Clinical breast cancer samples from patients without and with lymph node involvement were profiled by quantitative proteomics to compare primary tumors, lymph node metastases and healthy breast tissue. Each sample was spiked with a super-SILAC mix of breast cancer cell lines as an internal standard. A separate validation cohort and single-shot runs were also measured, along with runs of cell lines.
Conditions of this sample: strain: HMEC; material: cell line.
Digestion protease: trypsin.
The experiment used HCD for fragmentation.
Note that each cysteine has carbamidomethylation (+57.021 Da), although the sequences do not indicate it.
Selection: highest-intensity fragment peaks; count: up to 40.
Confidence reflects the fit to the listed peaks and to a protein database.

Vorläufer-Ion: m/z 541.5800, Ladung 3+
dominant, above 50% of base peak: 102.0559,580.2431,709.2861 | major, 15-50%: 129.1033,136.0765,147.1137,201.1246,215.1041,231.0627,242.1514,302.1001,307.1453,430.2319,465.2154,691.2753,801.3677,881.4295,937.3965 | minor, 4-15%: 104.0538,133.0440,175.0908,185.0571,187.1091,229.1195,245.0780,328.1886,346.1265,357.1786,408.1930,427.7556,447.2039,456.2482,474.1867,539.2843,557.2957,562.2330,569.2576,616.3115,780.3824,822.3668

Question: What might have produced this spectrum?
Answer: VDIQTEDLEDGTCK, probability 99%

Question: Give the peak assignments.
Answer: immonium E at 102.0559, y1-H2O+ at 129.1033, immonium C(cam) at 133.0440, y1+ at 147.1137, a2+ at 187.1091, int. DI-CO at 201.1246, b2+ at 215.1041, int. DI at 229.1195, int. IQ at 242.1514, int. ED at 245.0780, int. EDG at 302.1001, y2+ at 307.1453, b3+ at 328.1886, int. TED at 346.1265, int. DIQ at 357.1786, y3+ at 408.1930, y4-H2O+ at 447.2039, b4+ at 456.2482, y4+ at 465.2154, int. QTED at 474.1867, b5-H2O+ at 539.2843, b5+ at 557.2957, y5-H2O+ at 562.2330, y5+ at 580.2431, y6-H2O+ at 691.2753, y6+ at 709.2861, b7+ at 801.3677, y7+ at 822.3668, y8+ at 937.3965

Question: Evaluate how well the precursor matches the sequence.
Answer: A theoretical m/z of 541.5787 puts the error at +2.5 ppm.

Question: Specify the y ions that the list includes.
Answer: y1, y2, y3, y4, y5, y6, y7 and y8.

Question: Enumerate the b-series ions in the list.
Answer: b2, b3, b4, b5 and b7.